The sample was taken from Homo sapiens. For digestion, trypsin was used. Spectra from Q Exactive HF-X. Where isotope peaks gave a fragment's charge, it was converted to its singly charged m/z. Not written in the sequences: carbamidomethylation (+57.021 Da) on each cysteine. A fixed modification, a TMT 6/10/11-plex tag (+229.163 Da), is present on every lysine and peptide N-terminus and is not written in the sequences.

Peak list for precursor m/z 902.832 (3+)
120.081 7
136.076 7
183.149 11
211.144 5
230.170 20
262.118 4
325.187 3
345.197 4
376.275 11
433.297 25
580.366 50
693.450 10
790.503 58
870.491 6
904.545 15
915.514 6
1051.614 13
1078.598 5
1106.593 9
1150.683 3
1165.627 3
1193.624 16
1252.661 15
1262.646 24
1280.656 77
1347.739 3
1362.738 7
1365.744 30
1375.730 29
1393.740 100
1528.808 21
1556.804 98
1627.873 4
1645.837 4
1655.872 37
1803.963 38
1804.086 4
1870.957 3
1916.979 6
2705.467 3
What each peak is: 120.081: F immonium | 136.076: Y immonium | 183.149: int. PI-CO | 211.144: int. PI | 230.170: intact tag | 262.118: int. FN | 325.187: int. NPI | 345.197: b1 | 376.275: y1 | 433.297: y2 | 580.366: y3 | 693.450: y4 | 790.503: y5 | 904.545: y6 | 1051.614: y7 | 1078.598: a6 | 1106.593: b6 | 1150.683: y8 | 1165.627: a7 | 1193.624: b7 | 1252.661: a8 | 1262.646: b8-H2O | 1280.656: b8 | 1365.744: a9 | 1375.730: b9-H2O | 1393.740: b9 | 1528.808: a10 | 1556.804: b10 | 1627.873: a11 | 1655.872: b11 | 1916.979: b13
Match: DKESGMSSLYVFNPIFGK
Chance of being right: 99%
Modified residues: only the fixed ones
Monoisotopic mass: 2705.4707 Da
Intensity explained: 91%
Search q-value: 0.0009
Protein: ER membrane protein complex subunit 1 (EMC1, Q8N766)
Protein's organism: Homo sapiens
Observed mass: 2705.474 Da
Order taken from the database: K2-M6